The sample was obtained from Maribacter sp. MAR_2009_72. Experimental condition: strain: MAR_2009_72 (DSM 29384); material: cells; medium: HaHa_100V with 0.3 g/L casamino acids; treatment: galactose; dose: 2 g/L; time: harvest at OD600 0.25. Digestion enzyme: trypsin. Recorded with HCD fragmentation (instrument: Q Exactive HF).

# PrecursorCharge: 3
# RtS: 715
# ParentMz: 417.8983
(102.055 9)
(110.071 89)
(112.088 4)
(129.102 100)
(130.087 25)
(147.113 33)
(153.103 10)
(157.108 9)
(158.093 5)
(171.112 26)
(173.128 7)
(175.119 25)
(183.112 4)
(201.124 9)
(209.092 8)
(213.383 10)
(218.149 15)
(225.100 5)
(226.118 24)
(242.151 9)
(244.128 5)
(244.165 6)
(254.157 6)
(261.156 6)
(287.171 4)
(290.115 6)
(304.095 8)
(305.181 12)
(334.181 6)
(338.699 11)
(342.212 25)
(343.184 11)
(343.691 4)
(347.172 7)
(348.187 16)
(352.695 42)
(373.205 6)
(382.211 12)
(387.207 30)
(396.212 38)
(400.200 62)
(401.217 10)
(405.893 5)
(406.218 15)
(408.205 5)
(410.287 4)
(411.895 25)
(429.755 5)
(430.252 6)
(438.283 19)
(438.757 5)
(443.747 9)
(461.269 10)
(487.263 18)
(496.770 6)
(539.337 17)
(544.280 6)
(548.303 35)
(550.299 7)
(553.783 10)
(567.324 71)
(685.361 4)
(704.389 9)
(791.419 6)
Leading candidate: RPLAEHSLSNK
ID confidence: near certain, 99%
Modified residues: none
Precursor error: -0.1 ppm
Measured neutral mass: 1250.673 Da
Stretches of unproven order: R1-A4
Annotated peaks: imm(E) = 102.055, imm(H) = 110.071, imm(R-NH3) = 112.088, y1-H2O = 129.102, y1-NH3 = 130.087, y1 = 147.113, internal SL-CO = 173.128, b3-H2O(2+) = 175.119, internal SL-H2O = 183.112, internal SL = 201.124, y2-NH3 = 244.128, y2 = 261.156, y6-H2O(2+) = 334.181, y6(2+) = 343.184, b6-H2O(2+) = 343.691, y3 = 348.187, b6(2+) = 352.695, b7-H2O(2+) = 387.207, b7(2+) = 396.212, a4 = 410.287, prec-H2O(3+) = 411.895, b4 = 438.283, b8-H2O(2+) = 443.747, y4 = 461.269, b9-H2O(2+) = 487.263, b10-H2O(2+) = 544.280, y5 = 548.303, b5-NH3 = 550.299, b5 = 567.324, y6 = 685.361, b6 = 704.389, b7 = 791.419